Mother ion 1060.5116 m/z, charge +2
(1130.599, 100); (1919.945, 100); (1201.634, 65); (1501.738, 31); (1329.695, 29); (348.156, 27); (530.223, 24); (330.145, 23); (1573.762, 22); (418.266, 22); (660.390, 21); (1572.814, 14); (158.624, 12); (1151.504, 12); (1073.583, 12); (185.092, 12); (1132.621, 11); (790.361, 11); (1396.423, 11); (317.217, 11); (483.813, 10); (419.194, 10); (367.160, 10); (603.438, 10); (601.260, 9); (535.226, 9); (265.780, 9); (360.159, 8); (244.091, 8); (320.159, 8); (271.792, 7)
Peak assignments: 317.217 y3 +GIK, 418.266 y4 +T, 660.390 y6 +LE, 1073.583 y10, 1130.599 y11 +G, 1201.634 y12 +A, 1329.695 y13 +Q, 1501.738 y14 +D[Carbamidomethyl], 1919.945 y18, 367.160 b4-H2O, 530.223 b5-H2O, 601.260 b6-H2O, 185.092 internal-PS, 244.091 internal-AD[Carbamidomethyl], 330.145 internal-PSY-H2O, 348.156 internal-PSY, 419.194 internal-APSY
Best match: EAPSYAD[Carbamidomethyl]QAGGNELLETGIK
Confidence: strong, 90%
Other contenders: n/a
Modified residues: carbamidomethylation on D7; Molecular formula: C90H142N24O35; Matched intensity: 77%; Cleavages seen: 9 of 19; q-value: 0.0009; Order not fixed by the main ion series: E1-A2, P3-A6, G11-L14, L15-E16, G18-K20

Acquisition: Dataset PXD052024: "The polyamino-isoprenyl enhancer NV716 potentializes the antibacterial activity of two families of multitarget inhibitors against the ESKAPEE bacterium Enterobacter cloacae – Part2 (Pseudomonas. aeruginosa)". The sample derives from Pseudomonas aeruginosa BWHPSA046. Conditions of this sample: strain: PAO1; material: total cell lysate; extract: streptavidin enrichment of desthiobiotin-clicked proteins. Proteins were proteolysed with trypsin. Measured on Q Exactive Plus. Fragment peaks have been charge-reduced to 1+ wherever their charge could be determined.